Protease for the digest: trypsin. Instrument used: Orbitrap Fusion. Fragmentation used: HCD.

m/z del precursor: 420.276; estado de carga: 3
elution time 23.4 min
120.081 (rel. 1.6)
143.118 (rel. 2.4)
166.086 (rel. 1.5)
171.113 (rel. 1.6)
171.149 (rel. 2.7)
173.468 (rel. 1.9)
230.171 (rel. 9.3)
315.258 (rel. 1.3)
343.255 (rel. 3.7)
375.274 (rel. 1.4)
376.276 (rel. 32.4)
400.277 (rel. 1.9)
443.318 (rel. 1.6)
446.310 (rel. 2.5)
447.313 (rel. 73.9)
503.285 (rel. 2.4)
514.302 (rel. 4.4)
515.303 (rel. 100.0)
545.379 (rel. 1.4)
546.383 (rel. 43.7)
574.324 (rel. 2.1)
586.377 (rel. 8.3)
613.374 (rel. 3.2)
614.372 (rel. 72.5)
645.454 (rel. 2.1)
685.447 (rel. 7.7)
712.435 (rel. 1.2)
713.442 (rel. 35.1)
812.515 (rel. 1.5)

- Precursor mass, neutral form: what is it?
  Computed: 1257.806 Da. Method: (m/z − 1.00728) × 3.

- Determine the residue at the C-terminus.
  The residue is lysine (K).

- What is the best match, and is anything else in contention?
  (+229.16)-LGDVVVAK(+229.16)
Reliability: high, 99%
Other candidates: none close

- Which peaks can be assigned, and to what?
  515.303 [b3], 447.313 [y2], 614.372 [b4], 546.383 [y3], 713.442 [b5], 376.276 [y1], 230.171 [tag ion], 586.377 [a4], 685.447 [a5], 343.255 [b1], 143.118 [VA-28 internal], 645.454 [y4], 400.277 [b2], 171.113 [VA internal], 812.515 [b6], 315.258 [a1]

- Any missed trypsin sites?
  No.

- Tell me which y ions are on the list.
  y1, y2, y3 and y4.

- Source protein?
  Pherophorin-C2 protein (Q3HTK5), residues 43 to 50; the same sequence is also encoded elsewhere (other genes: 2).